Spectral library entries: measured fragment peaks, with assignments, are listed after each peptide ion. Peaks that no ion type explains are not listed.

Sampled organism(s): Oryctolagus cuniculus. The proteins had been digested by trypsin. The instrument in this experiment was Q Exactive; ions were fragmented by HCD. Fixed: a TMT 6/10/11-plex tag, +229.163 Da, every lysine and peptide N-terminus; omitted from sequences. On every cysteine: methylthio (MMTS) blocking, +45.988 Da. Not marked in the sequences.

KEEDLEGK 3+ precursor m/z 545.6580
480.774,100.0 <b4++>
230.170,96.2 <whole tag>
433.296,36.9 <y2>
675.424,32.9 <y4>
562.340,23.2 <y3>
601.839,22.1 <b6++>
358.738,19.5 <b2++>
376.276,14.7 <y1>
423.260,14.6 <b3++>
539.653,14.2 <prec-H2O+++>
919.496,12.7 <y6>
960.537,11.6 <b4>
1048.537,9.8 <y7>
537.317,8.4 <b5++>
630.346,6.9 <b7++>
294.217,6.8 <b1++>
790.451,5.4 <y5>
901.486,5.3 <y6-H2O>
102.055,5.0 <E immonium>
Match confidence: 99%

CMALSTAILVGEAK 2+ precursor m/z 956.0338
230.170,100.0 <whole tag>
581.244,78.2 <b3>
447.312,45.3 <y2>
953.445,44.4 <b7>
732.445,40.4 <y5>
510.205,38.5 <b2>
376.275,31.6 <y1>
633.379,29.7 <y4>
Match confidence: 99%

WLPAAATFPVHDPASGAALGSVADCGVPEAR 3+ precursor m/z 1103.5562
110.072,100.0 <H immonium>
529.333,59.2 <b2>
416.249,50.1 <b1>
253.093,48.2 <internal HD>
120.081,44.6 <F immonium>
230.170,41.0 <whole tag>
1773.823,38.1 <y19>
777.337,34.8 <y7>
940.544,26.3 <b7>
246.156,25.2 <y2>
1087.612,24.6 <b8>
449.214,24.2 <internal PVHD>
455.225,21.1 <y4-NH3>
472.251,19.5 <y4>
839.496,19.3 <b6>
697.422,17.7 <b4>
388.254,15.3 <a1>
1206.521,14.2 <y12>
175.119,12.9 <y1>
922.533,10.1 <b7-H2O>
240.134,9.5 <internal PAA>
1283.733,9.3 <b10>
1069.603,9.1 <b8-H2O>
963.400,9.0 <y9>
501.338,8.2 <a2>
768.913,7.6 <b12++ iso1>
334.187,7.6 <internal PVH>
169.097,7.5 <internal PA>
1390.654,7.4 <y14>
1319.609,6.9 <y13>
311.171,6.6 <internal PAAA>
1059.615,6.1 <a8>
1605.727,6.1 <y17>
1519.688,5.1 <y16 iso1>
1518.689,5.0 <y16>
768.410,4.7 <b12++>
412.218,4.6 <internal PAAAT>
227.102,4.3 <internal PE>
1062.466,4.2 <y10>
298.140,4.1 <internal PEA>
628.339,4.1 <y6>
352.161,4.1 <internal VHD>
669.426,4.1 <a4>
Match confidence: 99%

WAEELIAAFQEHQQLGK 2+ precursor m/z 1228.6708
230.170,100.0 <whole tag>
858.454,46.9 <b5>
745.368,44.8 <b4>
416.248,41.4 <b1>
939.558,35.9 <y6>
433.296,34.5 <y2>
616.330,34.4 <b3>
1042.574,33.5 <b7>
971.543,32.9 <b6>
110.072,23.3 <H immonium>
674.440,22.6 <y4>
802.493,21.1 <y5>
546.384,20.6 <y3>
388.253,17.9 <a1>
1388.720,15.3 <b10>
856.481,14.1 <y13++>
Match confidence: 99%

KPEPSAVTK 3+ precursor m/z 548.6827
230.170,100.0 <whole tag>
407.265,49.0 <b3++>
477.323,42.0 <y2>
831.513,35.3 <y6>
376.275,26.2 <y1>
1057.611,24.9 <y8>
587.428,24.5 <b1>
499.307,24.1 <b5++>
576.391,22.2 <y3>
534.826,19.9 <b6++>
647.427,16.7 <y4>
294.217,15.5 <b1++>
734.460,14.4 <y5>
559.434,10.4 <a1>
256.129,8.4 <internal PSA>
227.103,8.2 <internal PE>
199.108,7.5 <internal PE-CO>
813.517,7.4 <b3>
942.542,7.2 <y7-H2O>
416.260,7.0 <y6++>
490.303,6.2 <b5-H2O++>
584.360,5.9 <b7++>
185.092,5.4 <internal PS>
342.743,5.2 <b2++>
355.198,4.8 <internal PSAV>
455.791,4.4 <b4++>
542.677,4.4 <prec-H2O+++>
157.097,4.2 <internal PS-CO>
238.118,4.0 <internal PSA-H2O>
1068.646,4.0 <b6>
634.883,3.9 <b8++>
Match confidence: 99%

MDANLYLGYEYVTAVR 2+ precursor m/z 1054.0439
230.170,100.0 <whole tag>
136.076,78.7 <Y immonium>
476.237,75.4 <b2>
175.119,59.2 <y1>
774.401,58.1 <b5>
661.317,51.9 <b4>
937.463,38.2 <b6>
708.401,25.0 <y6>
746.405,22.8 <a5>
1107.567,22.5 <b8>
1334.669,17.7 <y11 iso1>
547.273,17.5 <b3>
361.210,17.0 <b1>
158.092,15.8 <y1-NH3>
1057.523,15.6 <y9>
1447.752,15.1 <y12 iso1>
1170.613,14.9 <y10>
1446.757,13.1 <y12>
633.320,12.1 <a4>
333.216,12.1 <a1>
1561.795,11.7 <y13 iso1>
1333.671,11.7 <y11>
350.134,11.6 <internal GYE>
1631.837,11.4 <y14>
1560.787,11.2 <y13>
1050.541,10.7 <b7>
345.225,10.6 <y3>
1746.855,10.6 <y15>
328.198,9.7 <y3-NH3>
221.092,9.2 <internal GY>
112.087,9.2 <R-NH3 immonium>
545.341,7.9 <y5>
257.160,7.8 <y2-NH3>
364.186,7.8 <internal YVT>
1399.679,7.8 <b10>
463.219,7.4 <internal LGYE>
274.186,6.9 <y2>
Match confidence: 99%